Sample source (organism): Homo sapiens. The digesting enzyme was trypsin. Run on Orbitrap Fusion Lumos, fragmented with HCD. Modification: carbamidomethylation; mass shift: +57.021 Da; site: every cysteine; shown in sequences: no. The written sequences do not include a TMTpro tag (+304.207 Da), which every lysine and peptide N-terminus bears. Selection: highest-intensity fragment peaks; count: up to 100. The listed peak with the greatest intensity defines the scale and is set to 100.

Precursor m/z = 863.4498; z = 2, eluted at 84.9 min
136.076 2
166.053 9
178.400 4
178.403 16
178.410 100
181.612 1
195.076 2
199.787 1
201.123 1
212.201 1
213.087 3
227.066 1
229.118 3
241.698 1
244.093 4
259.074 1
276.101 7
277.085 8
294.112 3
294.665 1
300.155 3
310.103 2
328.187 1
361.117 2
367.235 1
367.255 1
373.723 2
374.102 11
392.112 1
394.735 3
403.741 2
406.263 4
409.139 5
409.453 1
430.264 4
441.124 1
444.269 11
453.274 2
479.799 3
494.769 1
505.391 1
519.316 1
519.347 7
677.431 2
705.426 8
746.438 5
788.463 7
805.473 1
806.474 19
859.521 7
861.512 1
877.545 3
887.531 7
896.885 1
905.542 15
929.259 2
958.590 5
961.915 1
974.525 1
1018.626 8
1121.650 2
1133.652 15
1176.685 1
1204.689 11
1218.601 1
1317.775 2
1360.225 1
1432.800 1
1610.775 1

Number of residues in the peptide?
Length: 12 residues.

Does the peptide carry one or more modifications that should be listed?
Yes. Modification entry: oxidation on M12.

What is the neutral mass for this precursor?
Evaluating 2 × (m/z − 1.00728) gives 1724.885 Da.

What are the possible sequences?
TLWTVLDAIDQM(+15.99)
Posterior probability: 0.90

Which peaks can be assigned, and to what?
y1 +M(+15.99) 166.053
y2 +Q 294.112
y3 +D 409.139
b1 +T 406.263
b2 +L 519.347
b3 +W 705.426
b4 +T 806.474
b5 +V 905.542
b6 +L 1018.626
b7 +D 1133.652
b8 +A 1204.689
b9 +I 1317.775
b10 +D 1432.800
y2-18 276.101
y2-17 277.085
y3-17 392.112
b4-18 788.463
b5-18 887.531
a3 677.431
a5 877.545
internal LDA 300.155
internal VLD 328.187